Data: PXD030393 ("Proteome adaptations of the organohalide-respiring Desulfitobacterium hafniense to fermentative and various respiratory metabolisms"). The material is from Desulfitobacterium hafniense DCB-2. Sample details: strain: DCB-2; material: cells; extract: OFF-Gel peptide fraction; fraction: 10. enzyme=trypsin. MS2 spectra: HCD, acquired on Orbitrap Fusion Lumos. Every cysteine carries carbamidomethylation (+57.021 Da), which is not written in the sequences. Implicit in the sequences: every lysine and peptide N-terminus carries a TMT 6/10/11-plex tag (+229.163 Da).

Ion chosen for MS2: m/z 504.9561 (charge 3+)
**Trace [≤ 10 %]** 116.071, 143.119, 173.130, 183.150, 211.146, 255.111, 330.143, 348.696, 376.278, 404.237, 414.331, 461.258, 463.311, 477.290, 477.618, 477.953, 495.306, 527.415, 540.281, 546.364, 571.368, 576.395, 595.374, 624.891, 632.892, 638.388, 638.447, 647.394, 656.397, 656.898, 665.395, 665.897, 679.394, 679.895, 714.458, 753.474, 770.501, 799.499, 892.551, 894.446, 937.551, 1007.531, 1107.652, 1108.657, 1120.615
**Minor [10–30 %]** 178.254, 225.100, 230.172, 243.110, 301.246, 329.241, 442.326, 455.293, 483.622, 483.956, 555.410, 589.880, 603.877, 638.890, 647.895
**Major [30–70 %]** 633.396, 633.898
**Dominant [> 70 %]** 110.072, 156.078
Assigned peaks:
  156.08 y1 +H
  243.11 y2 +S
  330.14 y3 +S
  540.28 y5 +PL
  348.70 y6++ +R
  329.24 b1 +V
  442.33 b2 +L
  555.41 b3 +L
  679.39 b10++
  225.10 y2-H2O
  894.45 y8-CH4SO
  1007.53 y9-CH4SO
  1120.62 y10-CH4SO
  638.45 b4-CH4SO
  753.47 b5-CH4SO
  301.25 a1
  414.33 a2
  527.42 a3
  483.62 prec-CH4SO+++
  183.15 int PL-CO
  211.15 int PL
  110.07 imm(H)
  230.17 cleaved tag
  679.90 b10++ isotope
Leading candidate: VLLM[Oxidation]DRPLSSH (99%)
Modified residues: oxidation on M4; Elemental formula: C63[13C]4H114N17[15N]O19S; Calculated mass: 1511.8333 Da; Precursor mass error: +8.7 ppm; Taxon: Desulfitobacterium hafniense; Neutral mass: 1511.846 Da; Order not shown by the fragments: M4-D5, P7-L8